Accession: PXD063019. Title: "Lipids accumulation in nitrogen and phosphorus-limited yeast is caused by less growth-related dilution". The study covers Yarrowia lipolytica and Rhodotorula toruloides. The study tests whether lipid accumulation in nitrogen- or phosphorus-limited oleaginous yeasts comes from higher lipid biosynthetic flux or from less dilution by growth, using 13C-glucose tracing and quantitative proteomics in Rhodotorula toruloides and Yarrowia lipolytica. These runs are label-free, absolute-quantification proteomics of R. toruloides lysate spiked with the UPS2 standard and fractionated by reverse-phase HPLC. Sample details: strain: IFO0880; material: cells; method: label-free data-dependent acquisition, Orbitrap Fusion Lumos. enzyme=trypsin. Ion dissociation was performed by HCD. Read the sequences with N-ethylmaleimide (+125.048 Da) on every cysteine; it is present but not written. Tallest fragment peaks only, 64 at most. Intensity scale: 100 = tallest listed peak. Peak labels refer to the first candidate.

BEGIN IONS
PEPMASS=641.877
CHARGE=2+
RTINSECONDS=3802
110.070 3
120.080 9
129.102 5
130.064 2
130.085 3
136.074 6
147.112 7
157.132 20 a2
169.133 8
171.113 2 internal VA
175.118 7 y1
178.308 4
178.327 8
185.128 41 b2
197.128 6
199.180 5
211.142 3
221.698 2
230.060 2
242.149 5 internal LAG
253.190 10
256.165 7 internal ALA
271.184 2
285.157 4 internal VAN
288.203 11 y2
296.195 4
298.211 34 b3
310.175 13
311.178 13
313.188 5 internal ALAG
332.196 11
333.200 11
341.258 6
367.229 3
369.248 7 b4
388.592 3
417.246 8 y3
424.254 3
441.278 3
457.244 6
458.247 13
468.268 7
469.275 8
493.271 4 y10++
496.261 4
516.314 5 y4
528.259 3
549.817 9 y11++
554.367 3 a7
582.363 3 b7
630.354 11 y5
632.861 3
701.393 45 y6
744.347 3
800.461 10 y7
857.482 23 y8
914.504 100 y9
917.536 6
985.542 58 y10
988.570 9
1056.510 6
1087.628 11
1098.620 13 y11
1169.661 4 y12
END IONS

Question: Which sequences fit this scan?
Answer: {"LALAGGVANVEIR": "99%"}

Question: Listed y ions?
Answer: y1, y2, y3, y4, y5, y6, y7, y8, y9, y10, y11 and y12.

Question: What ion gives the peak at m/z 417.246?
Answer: At m/z 417.246 the ion is y3, which denotes the last 3 residues (EIR), charge 1+.

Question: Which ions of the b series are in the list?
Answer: b2, b3, b4 and b7.

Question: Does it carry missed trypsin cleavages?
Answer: Count: 0.